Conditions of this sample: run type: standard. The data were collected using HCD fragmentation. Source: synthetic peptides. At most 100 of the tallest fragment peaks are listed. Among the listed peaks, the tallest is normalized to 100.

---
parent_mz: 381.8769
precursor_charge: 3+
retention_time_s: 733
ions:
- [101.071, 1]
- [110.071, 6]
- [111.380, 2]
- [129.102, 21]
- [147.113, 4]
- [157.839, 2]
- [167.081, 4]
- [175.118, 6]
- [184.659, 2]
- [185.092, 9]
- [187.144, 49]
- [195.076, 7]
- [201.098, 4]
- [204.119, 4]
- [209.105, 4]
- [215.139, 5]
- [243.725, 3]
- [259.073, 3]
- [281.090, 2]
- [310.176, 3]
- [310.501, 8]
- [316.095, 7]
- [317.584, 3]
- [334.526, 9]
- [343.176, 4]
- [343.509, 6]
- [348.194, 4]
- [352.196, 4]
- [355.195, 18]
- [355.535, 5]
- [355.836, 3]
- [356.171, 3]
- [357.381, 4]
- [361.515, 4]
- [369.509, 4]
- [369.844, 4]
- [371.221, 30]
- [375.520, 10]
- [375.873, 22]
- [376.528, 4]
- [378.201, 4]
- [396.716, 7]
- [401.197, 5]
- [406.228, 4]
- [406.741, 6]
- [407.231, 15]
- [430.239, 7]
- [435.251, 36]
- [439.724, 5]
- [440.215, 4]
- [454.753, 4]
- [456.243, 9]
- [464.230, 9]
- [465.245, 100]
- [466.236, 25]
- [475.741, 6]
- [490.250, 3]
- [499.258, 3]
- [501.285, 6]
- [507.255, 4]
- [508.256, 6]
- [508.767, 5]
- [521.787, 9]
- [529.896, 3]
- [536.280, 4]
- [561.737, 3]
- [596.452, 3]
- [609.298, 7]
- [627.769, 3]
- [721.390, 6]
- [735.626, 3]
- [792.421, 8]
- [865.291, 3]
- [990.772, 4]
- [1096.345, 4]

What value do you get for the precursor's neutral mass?
The expression (m/z − 1.00728) × 3 evaluates to 1142.609 Da.

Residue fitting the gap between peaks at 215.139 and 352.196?
The interval measures 137.057 and matches histidine (H), residue mass 137.059.

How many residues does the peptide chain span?
10 residues in total.

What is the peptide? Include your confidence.
TIHAGEKPYK 99%

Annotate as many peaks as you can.
147.113 (y1+), 310.176 (y2+), 407.231 (y3+), 204.119 (y3++), 721.390 (y6+), 792.421 (y7+), 396.716 (y7++), 465.245 (y8++), 310.501 (y8+++), 521.787 (y9++), 348.194 (y9+++), 215.139 (b2+), 352.196 (b3+), 609.298 (b6+), 499.258 (b9++), 129.102 (y1-H2O+), 456.243 (y8-H2O++), 490.250 (b9-H2O++), 187.144 (a2+), 375.873 (precursor-H2O+++), 209.105 (int(HA)), 355.195 (int(EKP)), 110.071 (immonium H)